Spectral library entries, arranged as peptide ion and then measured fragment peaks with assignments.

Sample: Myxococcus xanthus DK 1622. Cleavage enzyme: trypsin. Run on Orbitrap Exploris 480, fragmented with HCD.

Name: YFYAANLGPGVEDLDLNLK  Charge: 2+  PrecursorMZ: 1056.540
267.344; 67
283.147; 84 = a2+
311.139; 246 = b2+
325.443; 63
395.716; 62
453.210; 81 = int(FYAA)
474.204; 138 = b3+
685.305; 95
715.439; 108 = y6+
809.379; 150
826.389; 92 = b7-NH3+
828.872; 90
830.467; 100 = y7+
843.402; 116 = b7+
896.458; 79
906.447; 90
959.515; 115 = y8+
1047.538; 93 = parent-H2O++
1048.018; 123 = parent-NH3++
1096.617; 130
1097.623; 139
1212.640; 447 = y11+
1269.669; 999 = y12+
1283.668; 89
1382.746; 258 = y13+
1496.788; 206 = y14+
1567.830; 203 = y15+
1568.862; 95
Estimated confidence: almost certain

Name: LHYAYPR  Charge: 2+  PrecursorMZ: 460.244
251.151; 481 = b2+
255.144; 109 = y2-NH3+
286.177; 78
288.203; 70
291.167; 50
301.129; 49 = int(HY)
304.162; 334
350.195; 61
403.701; 504 = y6++
414.214; 73 = b3+
416.262; 60
432.228; 77
442.724; 59
443.226; 65
451.236; 56 = parent-H2O++
451.745; 74
490.268; 108
506.274; 266 = y4+
527.307; 73
546.307; 49
591.279; 62
602.328; 61
603.344; 49
633.316; 95
669.335; 999 = y5+
676.328; 136
677.350; 65
707.308; 111
714.430; 68
716.856; 60
717.357; 135
718.360; 269
719.347; 119
725.861; 133
775.391; 94
806.406; 71
818.404; 87
819.399; 95
880.483; 87
955.463; 90
Estimated confidence: almost certain

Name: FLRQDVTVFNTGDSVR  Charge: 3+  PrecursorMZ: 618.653
258.145; 90
262.119; 186 = int(FN)
330.677; 117 = b5++
361.220; 322 = y3+
365.678; 143 = y7-H2O++
366.170; 76 = y7-NH3++
366.215; 208
421.730; 304 = b7-H2O++
430.741; 231
439.211; 166 = y8-H2O++
439.706; 145 = y8-NH3++
457.267; 89
471.265; 97 = b8-H2O++
476.246; 128 = y4+
533.268; 690 = y5+
591.310; 80
616.307; 88 = y6-H2O+
634.315; 705 = y6+
660.346; 364 = b5+
703.337; 166
704.383; 90
730.349; 212 = y7-H2O+
731.332; 329 = y7-NH3+
748.358; 999 = y7+
750.876; 274
759.418; 321 = b6+
775.431; 76
816.441; 129
828.920; 711
842.451; 608 = b7-H2O+
860.462; 737 = b7+
877.416; 170 = y8-H2O+
878.403; 405 = y8-NH3+
895.427; 895 = y8+
915.505; 105
931.536; 243 = a8+
959.531; 851 = b8+
994.494; 142 = y9+
1024.539; 79
1106.597; 169 = b9+
Estimated confidence: almost certain

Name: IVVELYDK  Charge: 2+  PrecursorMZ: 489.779
262.140; 128 = y2+
269.186; 23
273.120; 30
277.156; 18
312.228; 22 = b3+
314.208; 52
328.188; 36 = int(VVE)
342.202; 126 = int(VEL)
361.184; 33
389.184; 23
392.181; 39 = int(LYD)
400.986; 19
401.179; 23
418.205; 331
425.202; 163 = y3+
429.237; 50
441.273; 25 = b4+
472.286; 23
538.288; 193 = y4+
549.245; 680
551.240; 52
559.320; 25
592.814; 34
620.303; 23
647.253; 29
649.321; 35 = y5-H2O+
664.272; 874
667.330; 191 = y5+
702.380; 38
712.440; 33
735.378; 34
745.394; 39
759.345; 24
760.344; 28
766.398; 944 = y6+
777.167; 20
777.356; 999
843.476; 25
849.446; 39
865.466; 259 = y7+
Estimated confidence: almost certain

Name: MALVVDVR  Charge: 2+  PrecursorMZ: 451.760
257.162; 39 = y2-NH3+
271.177; 37
274.188; 999 = y2+
277.155; 50
316.169; 298 = b3+
362.709; 44
387.245; 34
388.233; 33
389.214; 103 = y3+
402.248; 44
402.554; 60
402.887; 49
416.231; 40
434.243; 58
438.744; 67
439.747; 140
458.310; 44
462.250; 46
471.256; 71 = y4-NH3+
473.284; 117
488.284; 506 = y4+
496.260; 55
525.293; 44
552.800; 36
587.352; 666 = y5+
603.327; 85
604.324; 186
615.326; 35
626.337; 113
633.337; 34
658.839; 68
667.848; 90
700.436; 689 = y6+
714.395; 35
717.408; 42
739.423; 70
752.901; 55
771.474; 429 = y7+
804.434; 62
878.489; 63
Estimated confidence: almost certain